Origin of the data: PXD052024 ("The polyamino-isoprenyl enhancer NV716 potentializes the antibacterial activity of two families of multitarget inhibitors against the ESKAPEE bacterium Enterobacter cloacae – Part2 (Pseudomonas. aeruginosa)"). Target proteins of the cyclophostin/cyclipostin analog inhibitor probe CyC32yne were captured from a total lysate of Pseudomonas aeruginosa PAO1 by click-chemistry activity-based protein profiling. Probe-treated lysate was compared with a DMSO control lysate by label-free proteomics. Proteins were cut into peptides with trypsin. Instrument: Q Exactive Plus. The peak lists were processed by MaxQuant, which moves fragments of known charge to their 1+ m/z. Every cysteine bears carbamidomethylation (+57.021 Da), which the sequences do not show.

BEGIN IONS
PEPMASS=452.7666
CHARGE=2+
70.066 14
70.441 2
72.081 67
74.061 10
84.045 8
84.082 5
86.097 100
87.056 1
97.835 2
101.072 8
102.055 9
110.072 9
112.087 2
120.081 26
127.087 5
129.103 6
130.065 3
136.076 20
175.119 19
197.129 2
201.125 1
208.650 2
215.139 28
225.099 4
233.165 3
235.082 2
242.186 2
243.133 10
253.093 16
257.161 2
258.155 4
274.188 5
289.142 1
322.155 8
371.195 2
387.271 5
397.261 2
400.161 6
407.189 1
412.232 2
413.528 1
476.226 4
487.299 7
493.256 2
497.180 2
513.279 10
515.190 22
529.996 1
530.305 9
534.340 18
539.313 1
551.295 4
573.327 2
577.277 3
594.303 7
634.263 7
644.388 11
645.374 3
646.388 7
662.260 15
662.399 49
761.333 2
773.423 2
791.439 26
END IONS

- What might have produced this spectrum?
  1. IEQFLVR: 99%

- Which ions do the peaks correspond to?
  175.119 = y1, 274.188 = y2, 387.271 = y3, 534.340 = y4, 662.399 = y5, 791.439 = y6, 243.133 = b2, 371.195 = b3, 257.161 = y2-NH3, 645.374 = y5-NH3, 773.423 = y6-H2O, 215.139 = a2, 72.081 = immonium V, 84.045 = immonium E-H2O, 86.097 = immonium L/I, 101.072 = immonium Q, 102.055 = immonium E, 112.087 = immonium R-NH3, 120.081 = immonium F